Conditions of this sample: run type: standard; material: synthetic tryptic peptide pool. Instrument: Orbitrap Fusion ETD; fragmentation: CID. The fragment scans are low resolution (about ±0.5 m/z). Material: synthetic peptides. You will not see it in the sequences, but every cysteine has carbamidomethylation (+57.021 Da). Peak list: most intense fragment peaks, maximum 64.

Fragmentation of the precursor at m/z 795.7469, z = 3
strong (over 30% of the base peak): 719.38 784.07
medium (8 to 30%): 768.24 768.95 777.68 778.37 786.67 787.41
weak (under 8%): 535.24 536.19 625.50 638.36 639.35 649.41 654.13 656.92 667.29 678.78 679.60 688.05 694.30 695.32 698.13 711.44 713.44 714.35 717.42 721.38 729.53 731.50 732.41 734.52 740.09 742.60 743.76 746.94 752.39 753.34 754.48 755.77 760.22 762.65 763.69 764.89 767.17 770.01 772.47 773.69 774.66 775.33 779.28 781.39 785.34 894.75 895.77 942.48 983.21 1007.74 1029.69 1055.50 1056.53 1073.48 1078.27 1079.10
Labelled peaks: y(11)²⁺ = 656.92; y(19)³⁺ = 719.38; y(18)²⁺ = 1029.69
Match: ETPPTAHLILPEQHM(+15.99)SLAQQK
Conf.: good
Mods: oxidation on M15 | Calculated monoisotopic mass: 2384.2158 Da | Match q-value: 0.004 | Neutral mass: 2384.219 Da